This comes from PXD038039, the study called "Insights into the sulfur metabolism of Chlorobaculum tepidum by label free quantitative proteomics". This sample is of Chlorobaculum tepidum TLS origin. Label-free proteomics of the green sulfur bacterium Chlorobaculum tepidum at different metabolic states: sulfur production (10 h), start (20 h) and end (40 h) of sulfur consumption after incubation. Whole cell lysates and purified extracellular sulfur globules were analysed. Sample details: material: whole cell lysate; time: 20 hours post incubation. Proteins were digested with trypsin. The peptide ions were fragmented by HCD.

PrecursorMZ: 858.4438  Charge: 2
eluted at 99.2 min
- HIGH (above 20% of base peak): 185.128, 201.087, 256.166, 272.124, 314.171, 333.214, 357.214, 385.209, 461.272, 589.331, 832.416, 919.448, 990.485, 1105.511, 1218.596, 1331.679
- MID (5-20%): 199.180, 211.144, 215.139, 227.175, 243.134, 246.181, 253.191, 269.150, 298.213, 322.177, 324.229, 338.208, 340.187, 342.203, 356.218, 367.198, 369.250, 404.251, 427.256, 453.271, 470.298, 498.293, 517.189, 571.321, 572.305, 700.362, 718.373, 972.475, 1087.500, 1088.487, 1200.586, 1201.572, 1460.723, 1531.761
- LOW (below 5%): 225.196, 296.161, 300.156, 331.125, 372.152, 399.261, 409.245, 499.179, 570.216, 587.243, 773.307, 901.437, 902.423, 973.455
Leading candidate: LAAELLDASNEQGASVK
ID confidence: 0.99
Calculated mass: 1714.8737 Da | Mass error: -0.4 ppm | Species: Chlorobaculum tepidum | Neutral mass: 1714.873 Da | Residues whose order the peaks leave open: L1-A2, V16-K17
Fragment matches:
- 246.181: y(2)
- 333.214: y(3)
- 404.251: y(4)
- 461.272: y(5)
- 589.331: y(6)
- 718.373: y(7)
- 832.416: y(8)
- 919.448: y(9)
- 990.485: y(10)
- 1105.511: y(11)
- 1218.596: y(12)
- 1331.679: y(13)
- 1460.723: y(14)
- 1531.761: y(15)
- 185.128: b(2)
- 256.166: b(3)
- 385.209: b(4)
- 498.293: b(5)
- 571.321: y(6)-H2O
- 572.305: y(6)-NH3
- 700.362: y(7)-H2O
- 901.437: y(9)-H2O
- 902.423: y(9)-NH3
- 972.475: y(10)-H2O
- 973.455: y(10)-NH3
- 1087.500: y(11)-H2O
- 1088.487: y(11)-NH3
- 1200.586: y(12)-H2O
- 1201.572: y(12)-NH3
- 367.198: b(4)-H2O
- 357.214: a(4)
- 470.298: a(5)
- 199.180: int LL-CO
- 201.087: int AE
- 215.139: int EL-CO
- 227.175: int LL
- 243.134: int EL
- 272.124: int AAE
- 296.161: int AEL-H2O
- 300.156: int LDA
- 314.171: int AEL
- 331.125: int SNE
- 338.208: int ELL-H2O
- 342.203: int LLD
- 356.218: int ELL
- 372.152: int NEQ
- 427.256: int AELL